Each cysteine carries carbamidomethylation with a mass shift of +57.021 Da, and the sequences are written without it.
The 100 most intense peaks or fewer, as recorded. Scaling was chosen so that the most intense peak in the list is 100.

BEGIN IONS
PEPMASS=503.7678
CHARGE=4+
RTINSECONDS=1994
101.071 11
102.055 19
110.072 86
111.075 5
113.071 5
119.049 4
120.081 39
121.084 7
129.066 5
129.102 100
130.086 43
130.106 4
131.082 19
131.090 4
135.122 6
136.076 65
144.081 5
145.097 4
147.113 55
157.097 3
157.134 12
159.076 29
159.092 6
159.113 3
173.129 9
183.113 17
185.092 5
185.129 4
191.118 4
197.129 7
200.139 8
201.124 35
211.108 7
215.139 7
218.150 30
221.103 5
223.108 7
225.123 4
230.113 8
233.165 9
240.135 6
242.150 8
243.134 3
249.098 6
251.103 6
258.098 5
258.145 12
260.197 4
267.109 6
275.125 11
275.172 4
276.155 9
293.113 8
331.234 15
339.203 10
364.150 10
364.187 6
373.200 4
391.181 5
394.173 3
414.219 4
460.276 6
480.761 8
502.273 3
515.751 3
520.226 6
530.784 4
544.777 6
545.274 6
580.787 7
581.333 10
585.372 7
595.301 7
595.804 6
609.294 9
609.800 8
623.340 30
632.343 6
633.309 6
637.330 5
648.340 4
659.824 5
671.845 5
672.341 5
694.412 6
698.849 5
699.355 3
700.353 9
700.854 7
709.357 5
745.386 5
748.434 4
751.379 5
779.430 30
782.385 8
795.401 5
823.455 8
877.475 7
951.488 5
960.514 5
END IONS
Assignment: TGALQHHHAVHEISYIAK
Match probability: 99%
Next best: n/a
Chemical formula: C90H138N28O25
Calculated monoisotopic mass: 2011.0388 Da
Precursor mass error: +1.6 ppm
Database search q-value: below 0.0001
Protein's organism: Mus musculus
Precursor neutral mass: 2011.042 Da
Residues whose order the peaks leave open: T1-G2, L4-V10, S14-Y15
Peak labels: y1 (147.113), y2 (218.150), y3 (331.234), y5 (581.333), y6 (694.412), y7 (823.455), y8 (960.514), y8++ (480.761), b2 (159.076), b3 (230.113), b11++ (595.301), b12++ (659.824), y1-H2O (129.102), y1-NH3 (130.086), y2-H2O (200.139), y2-NH3 (201.124), b7-H2O++ (364.187), a2 (131.082), internal GA (129.066), internal AL-CO (157.134), internal AL (185.129), internal EI-CO (215.139), internal SY-CO (223.108), internal EI-H2O (225.123), internal LQ (242.150), internal EI (243.134), internal HE-H2O (249.098), internal SY (251.103), internal HE (267.109), internal HH (275.125), imm(Q) (101.071), imm(E) (102.055), imm(H) (110.072), imm(Y) (136.076), imm(H) isotope (111.075), y1-H2O isotope (130.106), y1-NH3 isotope (131.090), b11++ isotope (595.804)

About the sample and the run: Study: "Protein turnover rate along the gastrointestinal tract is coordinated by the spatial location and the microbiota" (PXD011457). The sample was sourced from Mus musculus. Sample details: fraction: SAX fraction pH 3. Peptides were produced with trypsin as the protease. Fragmentation by HCD.